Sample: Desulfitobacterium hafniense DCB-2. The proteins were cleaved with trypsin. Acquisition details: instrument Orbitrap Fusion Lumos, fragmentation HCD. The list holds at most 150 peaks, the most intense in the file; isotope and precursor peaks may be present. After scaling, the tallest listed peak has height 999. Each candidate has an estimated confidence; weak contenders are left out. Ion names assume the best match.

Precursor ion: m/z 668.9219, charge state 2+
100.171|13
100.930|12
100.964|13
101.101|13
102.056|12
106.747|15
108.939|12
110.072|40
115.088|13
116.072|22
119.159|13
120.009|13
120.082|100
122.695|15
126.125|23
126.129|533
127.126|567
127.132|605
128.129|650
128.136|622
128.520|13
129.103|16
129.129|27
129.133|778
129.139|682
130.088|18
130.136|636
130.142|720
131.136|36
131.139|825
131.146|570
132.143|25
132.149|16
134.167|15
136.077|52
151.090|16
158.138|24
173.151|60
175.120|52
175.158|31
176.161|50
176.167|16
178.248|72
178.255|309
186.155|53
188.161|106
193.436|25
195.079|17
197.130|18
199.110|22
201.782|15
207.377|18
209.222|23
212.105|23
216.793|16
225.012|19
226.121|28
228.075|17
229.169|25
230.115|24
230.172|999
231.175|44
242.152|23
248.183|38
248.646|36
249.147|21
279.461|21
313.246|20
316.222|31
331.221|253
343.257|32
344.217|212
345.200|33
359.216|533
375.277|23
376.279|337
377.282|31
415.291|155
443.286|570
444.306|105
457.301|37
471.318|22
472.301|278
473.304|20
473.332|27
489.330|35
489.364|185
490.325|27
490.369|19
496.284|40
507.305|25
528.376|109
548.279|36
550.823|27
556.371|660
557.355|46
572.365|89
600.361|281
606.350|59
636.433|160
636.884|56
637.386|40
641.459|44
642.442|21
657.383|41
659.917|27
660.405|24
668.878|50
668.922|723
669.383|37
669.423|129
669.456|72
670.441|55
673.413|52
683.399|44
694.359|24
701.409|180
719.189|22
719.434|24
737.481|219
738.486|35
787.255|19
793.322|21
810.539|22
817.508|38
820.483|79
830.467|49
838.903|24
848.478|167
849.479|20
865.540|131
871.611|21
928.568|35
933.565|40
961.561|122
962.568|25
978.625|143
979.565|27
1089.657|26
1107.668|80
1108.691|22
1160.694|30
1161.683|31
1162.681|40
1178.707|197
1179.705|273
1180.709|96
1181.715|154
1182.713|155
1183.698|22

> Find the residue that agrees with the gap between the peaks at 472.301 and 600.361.
Gap 128.060: glutamine (Q), residue mass 128.059.

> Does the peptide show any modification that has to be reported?
Modified: yes (a TMT 6/10/11-plex tag on the N-terminus and a TMT 6/10/11-plex tag on K7).

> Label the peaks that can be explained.
102.056: imm(E); 120.082: imm(F); 126.125: reporter ion; 126.129: reporter ion; 127.126: reporter ion; 127.132: reporter ion; 128.129: reporter ion; 128.136: reporter ion; 129.129: reporter ion; 129.133: reporter ion; 129.139: reporter ion; 130.136: reporter ion; 130.142: reporter ion; 131.136: reporter ion; 131.139: reporter ion; 131.146: reporter ion; 132.143: reporter ion 13C; 132.149: reporter ion 13C; 230.172: whole tag; 231.175: whole tag 13C; 331.221: a(1); 359.216: b(1); 376.279: y(1); 377.282: y(1) 13C; 444.306: a(2); 472.301: b(2); 473.304: b(2) 13C; 489.364: y(2); 490.369: y(2) 13C; 572.365: a(3); 600.361: b(3); 636.433: y(3); 659.917: p-H2O^2+; 660.405: p-NH3^2+; 668.922: p^2+; 669.423: p^2+ 13C; 673.413: a(4); 683.399: b(4)-H2O; 701.409: b(4); 737.481: y(4); 738.486: y(4) 13C; 820.483: a(5); 830.467: b(5)-H2O; 848.478: b(5); 849.479: b(5) 13C; 865.540: y(5); 933.565: a(6); 961.561: b(6); 962.568: b(6) 13C; 978.625: y(6)

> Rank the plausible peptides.
* [TMT6plex]-ELQTFLK[TMT6plex], confident

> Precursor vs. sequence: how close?
Calculated m/z: 668.9157; error: +9.3 ppm.

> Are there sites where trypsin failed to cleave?
It has none.

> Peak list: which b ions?
b1, b2, b3, b4, b5 and b6.